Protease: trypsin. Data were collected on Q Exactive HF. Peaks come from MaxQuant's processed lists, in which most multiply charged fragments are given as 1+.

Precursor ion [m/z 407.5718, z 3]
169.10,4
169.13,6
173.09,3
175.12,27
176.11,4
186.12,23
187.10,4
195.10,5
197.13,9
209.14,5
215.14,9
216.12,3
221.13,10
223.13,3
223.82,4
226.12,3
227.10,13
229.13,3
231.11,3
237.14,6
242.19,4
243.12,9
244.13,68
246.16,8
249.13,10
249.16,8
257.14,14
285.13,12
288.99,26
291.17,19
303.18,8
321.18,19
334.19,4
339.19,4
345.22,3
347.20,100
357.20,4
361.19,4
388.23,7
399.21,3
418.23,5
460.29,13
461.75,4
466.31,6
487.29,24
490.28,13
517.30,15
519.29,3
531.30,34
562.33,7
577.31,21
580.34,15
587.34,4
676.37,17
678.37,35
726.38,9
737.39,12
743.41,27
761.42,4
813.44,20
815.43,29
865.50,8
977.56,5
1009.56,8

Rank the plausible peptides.
ELIKNYITAR
Confidence: near certain

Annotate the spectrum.
175.12,y1
246.16,y2
347.20,y3
460.29,y4
737.39,y6
865.50,y7
761.42,b6
229.13,y2-17
303.18,y5-18^2+
466.31,b4-18
580.34,b5-18
291.17,b5-17^2+
743.41,b6-18
215.14,a2
519.29,internal IKNY

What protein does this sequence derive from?
Fatty acid synthase subunit beta (FAS1, P07149, Saccharomyces cerevisiae), residues 121 to 130.

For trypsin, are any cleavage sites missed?
The peptide has 1, after K4.